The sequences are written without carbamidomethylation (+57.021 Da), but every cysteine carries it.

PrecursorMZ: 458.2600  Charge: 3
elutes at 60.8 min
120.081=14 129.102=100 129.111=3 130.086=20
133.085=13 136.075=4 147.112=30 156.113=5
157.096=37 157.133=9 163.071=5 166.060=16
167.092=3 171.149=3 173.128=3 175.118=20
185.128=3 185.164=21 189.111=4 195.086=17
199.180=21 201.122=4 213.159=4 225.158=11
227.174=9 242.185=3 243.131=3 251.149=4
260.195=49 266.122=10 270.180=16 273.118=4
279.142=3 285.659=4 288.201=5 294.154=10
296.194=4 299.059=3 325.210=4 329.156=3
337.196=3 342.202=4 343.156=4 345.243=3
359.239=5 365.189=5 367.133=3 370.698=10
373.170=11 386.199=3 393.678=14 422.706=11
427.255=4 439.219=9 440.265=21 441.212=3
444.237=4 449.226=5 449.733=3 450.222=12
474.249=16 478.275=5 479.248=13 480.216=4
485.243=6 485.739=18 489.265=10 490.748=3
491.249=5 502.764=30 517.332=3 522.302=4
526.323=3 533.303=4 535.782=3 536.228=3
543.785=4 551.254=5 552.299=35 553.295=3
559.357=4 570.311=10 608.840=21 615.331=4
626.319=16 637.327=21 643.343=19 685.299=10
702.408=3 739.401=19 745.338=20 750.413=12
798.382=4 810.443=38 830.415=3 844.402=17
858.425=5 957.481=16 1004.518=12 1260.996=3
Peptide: [+43.0058]-ILVGHALHNDLK, almost certain
Modifications: carbamylation on the N-terminus
Calculated monoisotopic mass: 1371.7623 Da
Error: -3.0 ppm
Matched intensity: 51%
From protein: RNA exonuclease 4 (REXO4, Q9GZR2)
Residues the ladder does not order: N9-D10
Interpreted peaks: a1 129.102, y1-17 130.086, y1 147.112, b1 157.096, internal AL-28 157.133, internal GH-28 167.092, internal AL 185.128, internal LV-28 185.164, internal GH 195.086, internal LV 213.159, a2 242.185, internal LH 251.149, y2 260.195, internal GHA 266.122, b2 270.180, internal VGH 294.154, internal LHN 365.189, internal HND 367.133, y8^2 474.249, internal LHND 480.216, y4 489.265, y9^2 502.764, y10-17^2 543.785, y10^2 552.299, y11^2 608.840, y5 626.319, y6 739.401, y7 810.443, y9 1004.518

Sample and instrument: organism=Homo sapiens. The proteins were cleaved with trypsin. For these spectra the fragmentation method was HCD.